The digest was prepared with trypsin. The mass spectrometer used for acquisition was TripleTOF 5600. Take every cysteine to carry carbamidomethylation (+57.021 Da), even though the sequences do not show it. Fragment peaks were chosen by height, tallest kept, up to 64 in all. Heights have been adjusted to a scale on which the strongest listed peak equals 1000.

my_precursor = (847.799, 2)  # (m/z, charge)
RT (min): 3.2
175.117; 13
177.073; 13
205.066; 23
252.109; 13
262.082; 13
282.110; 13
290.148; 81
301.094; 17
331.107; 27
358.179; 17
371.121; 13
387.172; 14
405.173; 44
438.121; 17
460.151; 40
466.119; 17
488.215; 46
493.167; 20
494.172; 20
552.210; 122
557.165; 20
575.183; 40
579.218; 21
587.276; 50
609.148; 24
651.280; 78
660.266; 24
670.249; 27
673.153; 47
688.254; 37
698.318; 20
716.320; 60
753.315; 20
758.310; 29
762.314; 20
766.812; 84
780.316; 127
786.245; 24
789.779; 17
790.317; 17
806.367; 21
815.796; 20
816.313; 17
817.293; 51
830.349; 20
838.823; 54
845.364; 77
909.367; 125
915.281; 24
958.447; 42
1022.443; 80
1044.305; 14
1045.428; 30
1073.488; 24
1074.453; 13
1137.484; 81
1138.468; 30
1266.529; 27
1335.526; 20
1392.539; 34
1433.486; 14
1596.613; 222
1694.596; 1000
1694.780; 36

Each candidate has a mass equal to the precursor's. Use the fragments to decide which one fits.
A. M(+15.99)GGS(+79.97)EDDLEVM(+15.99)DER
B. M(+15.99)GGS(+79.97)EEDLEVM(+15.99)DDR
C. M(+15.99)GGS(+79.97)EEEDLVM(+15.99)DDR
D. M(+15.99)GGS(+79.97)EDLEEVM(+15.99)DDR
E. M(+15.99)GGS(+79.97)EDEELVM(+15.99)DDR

Answer D: M(+15.99)GGS(+79.97)EDLEEVM(+15.99)DDR.

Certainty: high, 99%
Peak labels:
y1 175.117
y2 290.148
y3 405.173
y4 552.210
y5 651.280
y6 780.316
y7 909.367
y8 1022.443
y9 1137.484
y10 1266.529
y11 1433.486
b2 205.066
b3 262.082
b6 673.153
b7 786.245
b8 915.281
b9 1044.305
y5-CH4SO 587.276
y6-CH4SO 716.320
y6-H2O 762.314
y7-CH4SO 845.364
y8-CH4SO 958.447
y11-H3PO4 1335.526
y12-H3PO4 1392.539
b4-H3PO4 331.107
b5-H3PO4 460.151
b6-H3PO4 575.183
b7-H3PO4 688.254
b8-H3PO4 817.293
b10-H3PO4 1045.428
precursor-CH4SO²⁺ 815.796
precursor 1694.596